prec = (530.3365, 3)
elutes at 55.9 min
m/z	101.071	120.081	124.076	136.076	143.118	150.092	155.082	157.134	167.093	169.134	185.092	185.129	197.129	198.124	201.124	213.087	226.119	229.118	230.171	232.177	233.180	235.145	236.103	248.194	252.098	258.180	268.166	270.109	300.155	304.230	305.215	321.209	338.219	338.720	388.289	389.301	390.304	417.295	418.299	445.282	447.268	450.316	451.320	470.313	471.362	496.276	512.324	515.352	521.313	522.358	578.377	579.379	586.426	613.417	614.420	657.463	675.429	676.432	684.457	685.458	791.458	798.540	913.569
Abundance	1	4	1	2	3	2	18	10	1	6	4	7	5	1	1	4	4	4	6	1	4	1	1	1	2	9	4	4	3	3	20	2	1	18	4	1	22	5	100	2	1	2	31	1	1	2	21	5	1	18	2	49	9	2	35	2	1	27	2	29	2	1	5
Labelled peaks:
155.082 internal-PG
157.134 internal-AL-CO
169.134 internal-PV-CO
185.092 internal-DP-CO
185.129 internal-AL
197.129 internal-PV
201.124 internal-LD-CO
213.087 internal-DP
226.119 internal-PGA
229.118 internal-LD
268.166 internal-PVA
270.109 internal-DPG
300.155 internal-ALD
305.215 intact tag
338.720 y4++
390.304 a1
418.299 b1
451.320 y1
496.276 internal-PVALD
515.352 b2
522.358 y2
579.379 y3
586.426 a3
614.420 b3
657.463 a4
676.432 y4
685.458 b4
791.458 y5
798.540 b5
913.569 b6
Best hit: [TMTpro]-LPVALDPGAK[TMTpro]
Match confidence: secure, 99%
Modifications: a TMTpro tag on the N-terminus and a TMTpro tag on K10
Error: +2.0 ppm
Bonds covered: 9 of 9
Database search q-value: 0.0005
Source protein: Dolichyl-diphosphooligosaccharide--protein glycosyltransferase subunit 1 (RPN1, P04843)
Neutral mass: 1587.988 Da

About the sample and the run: Organism(s): Homo sapiens. Time-resolved IMPRINTS-CETSA was used to profile changes in protein thermal stability and abundance in HEK293 cells treated with urolithin. Cells from three biological replicates treated with DMSO or urolithin for 30 min, 2 h, 6 h and 12 h were heated and multiplexed with TMT16 labels, and each multiplex was fractionated before LC-MS. Experimental condition: strain: HEK293; material: cells; fraction: 18. Peptides were produced with trypsin as the protease. MS/MS on Q Exactive, fragmentation by HCD.